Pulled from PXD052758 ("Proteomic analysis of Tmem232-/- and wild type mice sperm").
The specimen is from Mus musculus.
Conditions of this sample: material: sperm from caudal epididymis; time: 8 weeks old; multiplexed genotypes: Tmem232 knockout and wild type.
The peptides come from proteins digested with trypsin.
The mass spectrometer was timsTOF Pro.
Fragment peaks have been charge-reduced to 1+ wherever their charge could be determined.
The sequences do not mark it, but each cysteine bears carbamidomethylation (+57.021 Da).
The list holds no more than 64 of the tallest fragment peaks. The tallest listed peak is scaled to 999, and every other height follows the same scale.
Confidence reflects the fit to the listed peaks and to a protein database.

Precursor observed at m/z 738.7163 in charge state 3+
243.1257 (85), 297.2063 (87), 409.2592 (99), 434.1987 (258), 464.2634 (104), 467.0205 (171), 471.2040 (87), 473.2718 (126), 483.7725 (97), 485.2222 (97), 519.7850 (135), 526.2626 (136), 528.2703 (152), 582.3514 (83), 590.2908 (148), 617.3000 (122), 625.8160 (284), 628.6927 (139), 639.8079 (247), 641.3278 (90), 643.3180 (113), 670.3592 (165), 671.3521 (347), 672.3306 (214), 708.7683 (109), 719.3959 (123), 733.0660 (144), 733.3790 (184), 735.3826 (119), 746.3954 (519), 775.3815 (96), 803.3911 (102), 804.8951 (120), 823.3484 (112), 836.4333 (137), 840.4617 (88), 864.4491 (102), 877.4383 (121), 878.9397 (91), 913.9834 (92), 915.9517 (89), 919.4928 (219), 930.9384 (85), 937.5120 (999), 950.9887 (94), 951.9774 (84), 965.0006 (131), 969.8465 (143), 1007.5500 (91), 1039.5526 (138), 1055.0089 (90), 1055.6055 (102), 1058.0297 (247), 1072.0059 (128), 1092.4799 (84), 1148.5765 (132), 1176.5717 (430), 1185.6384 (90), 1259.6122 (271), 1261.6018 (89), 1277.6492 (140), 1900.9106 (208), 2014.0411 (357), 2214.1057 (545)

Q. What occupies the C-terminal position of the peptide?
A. Lysine, i.e. K.

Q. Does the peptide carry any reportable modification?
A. Nope.

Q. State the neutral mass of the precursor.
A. With 1.00728 as the proton mass, (m/z − 1.00728) × 3 = 2213.127 Da.

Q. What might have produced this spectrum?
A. VTLASHHPADFTPAVHASLDK (confident)

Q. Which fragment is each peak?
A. y6 670.36 | y8 840.46 | y9 937.51 | y10^2 519.79 | y11 1185.64 | y15^2 803.39 | y18 1900.91 | y19 2014.04 | y20^2 1058.03 | b7 746.40 | b11 1176.57 | b12 1277.65 | y9-H2O 919.49 | b12-H2O 1259.61

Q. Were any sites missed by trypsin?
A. It has none.